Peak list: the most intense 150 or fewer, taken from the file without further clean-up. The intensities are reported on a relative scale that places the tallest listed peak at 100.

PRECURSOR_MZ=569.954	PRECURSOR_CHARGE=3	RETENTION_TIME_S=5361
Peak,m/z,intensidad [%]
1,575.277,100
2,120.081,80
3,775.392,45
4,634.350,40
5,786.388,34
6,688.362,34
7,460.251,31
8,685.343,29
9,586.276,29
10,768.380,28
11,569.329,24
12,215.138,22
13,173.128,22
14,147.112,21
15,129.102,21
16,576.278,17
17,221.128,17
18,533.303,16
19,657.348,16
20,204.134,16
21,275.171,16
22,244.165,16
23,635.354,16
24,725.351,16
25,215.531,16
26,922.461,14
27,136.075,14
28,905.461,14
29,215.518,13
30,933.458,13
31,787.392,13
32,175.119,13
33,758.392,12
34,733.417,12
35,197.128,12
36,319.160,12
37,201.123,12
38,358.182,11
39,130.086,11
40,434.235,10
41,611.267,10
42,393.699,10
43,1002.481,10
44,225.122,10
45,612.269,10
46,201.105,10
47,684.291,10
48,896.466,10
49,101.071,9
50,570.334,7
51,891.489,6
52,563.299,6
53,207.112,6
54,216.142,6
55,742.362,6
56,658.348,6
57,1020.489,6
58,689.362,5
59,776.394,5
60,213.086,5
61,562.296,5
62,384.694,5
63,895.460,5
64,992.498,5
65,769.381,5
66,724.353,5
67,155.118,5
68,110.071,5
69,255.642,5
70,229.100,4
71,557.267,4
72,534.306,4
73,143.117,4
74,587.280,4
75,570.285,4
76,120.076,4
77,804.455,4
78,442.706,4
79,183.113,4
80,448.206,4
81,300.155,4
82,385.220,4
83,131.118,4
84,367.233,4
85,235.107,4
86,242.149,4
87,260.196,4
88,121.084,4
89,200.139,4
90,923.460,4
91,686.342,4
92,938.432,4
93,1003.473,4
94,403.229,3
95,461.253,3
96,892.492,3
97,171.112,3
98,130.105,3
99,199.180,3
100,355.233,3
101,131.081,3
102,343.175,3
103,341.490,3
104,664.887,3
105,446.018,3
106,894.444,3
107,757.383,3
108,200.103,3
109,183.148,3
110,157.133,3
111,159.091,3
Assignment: SNRPMVTFSLN[+0.9840]GQGAK
Confidence: 0.99
PTMs: deamidation on N11
Elemental formula: C72H118N22O24S
Backbone bonds with an ion: 11 of 15
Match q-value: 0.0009
Residues whose order the peaks leave open: S1-R3, P4-M5, G14-A15
Peak assignments:
- 101.071: immonium Q
- 120.081: immonium F
- 121.084: immonium F iso1
- 129.102: y1-H2O
- 130.086: y1-NH3
- 130.105: y1-H2O iso1
- 147.112: y1
- 200.139: y2-H2O
- 201.105: internal PM-CO
- 201.123: y2-NH3
- 207.112: internal FS-CO
- 229.100: internal PM
- 235.107: internal FS
- 275.171: y3
- 343.175: b6(2+)
- 358.182: b3
- 384.694: b7-H2O(2+)
- 385.220: y4-H2O
- 393.699: b7(2+)
- 403.229: y4
- 460.251: y5
- 461.253: y5 iso1
- 575.277: y6
- 576.278: y6 iso1
- 586.276: b5
- 587.280: b5 iso1
- 657.348: a6
- 658.348: a6 iso1
- 685.343: b6
- 686.342: b6 iso1
- 688.362: y7
- 689.362: y7 iso1
- 757.383: y8-H2O
- 758.392: a7
- 768.380: b7-H2O
- 769.381: b7-H2O iso1
- 775.392: y8
- 776.394: y8 iso1
- 786.388: b7
- 787.392: b7 iso1
- 905.461: a8
- 922.461: y9
- 923.460: y9 iso1
- 933.458: b8
- 992.498: a9
- 1002.481: b9-H2O
- 1020.489: b9

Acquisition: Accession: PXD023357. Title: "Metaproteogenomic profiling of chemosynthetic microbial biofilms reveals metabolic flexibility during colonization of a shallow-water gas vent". Conditions of this sample: organism: microbial mat metagenome (Epsilon- and Gammaproteobacteria); material: filamentous microbial biofilm; setting: shallow-water marine gas vent, about 3 m depth; extract: total protein, Laemmli buffer and urea, in-gel trypsin digest; method: label-free nanoLC-MS/MS, C18, Q Exactive HF, data-dependent acquisition. Digestion protease: trypsin.